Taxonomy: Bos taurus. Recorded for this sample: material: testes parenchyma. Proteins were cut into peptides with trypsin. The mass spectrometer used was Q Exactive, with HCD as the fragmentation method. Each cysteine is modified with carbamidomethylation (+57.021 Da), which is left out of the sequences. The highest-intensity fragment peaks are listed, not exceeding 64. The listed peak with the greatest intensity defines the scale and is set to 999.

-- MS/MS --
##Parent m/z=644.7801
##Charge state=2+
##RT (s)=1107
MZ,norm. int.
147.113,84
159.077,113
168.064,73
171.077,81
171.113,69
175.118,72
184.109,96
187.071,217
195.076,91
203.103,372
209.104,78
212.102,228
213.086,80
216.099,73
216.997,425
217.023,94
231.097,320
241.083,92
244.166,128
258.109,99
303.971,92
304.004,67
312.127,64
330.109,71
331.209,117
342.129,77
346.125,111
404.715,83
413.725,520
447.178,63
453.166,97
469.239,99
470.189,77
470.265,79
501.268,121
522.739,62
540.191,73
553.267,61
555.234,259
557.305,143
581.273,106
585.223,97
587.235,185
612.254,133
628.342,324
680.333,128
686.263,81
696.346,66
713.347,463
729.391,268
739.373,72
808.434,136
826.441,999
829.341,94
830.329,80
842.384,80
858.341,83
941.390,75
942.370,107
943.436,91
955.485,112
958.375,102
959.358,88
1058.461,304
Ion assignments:
| m/z | ion |
|---|---|
| 147.113 | y1 +K |
| 244.166 | y2 +P |
| 501.268 | y5 +AGE |
| 713.347 | y7 +PD |
| 842.384 | y8 +E |
| 943.436 | y9 +T |
| 1058.461 | y10 +D |
| 231.097 | b2 +TE |
| 346.125 | b3 +D |
| 213.086 | b2-H2O |
| 203.103 | a2 |
| 258.109 | int. AGE |
| 342.129 | int. EPD |
| 470.189 | int. PDAGE |
Proposed peptide: TEDTEPDAGEPK (0.99)
Molecular formula: C52H81N13O25 | Precursor error: -0.8 ppm | Intensity explained: 25% | Backbone bonds with an ion: 7 of 11 | Protein: histone acetyltransferase (CREBBP, F1MD32) | Location: 1006-1017 | Species: Bos taurus | Residues whose order the peaks leave open: T1-E2, P6-D7, A8-E10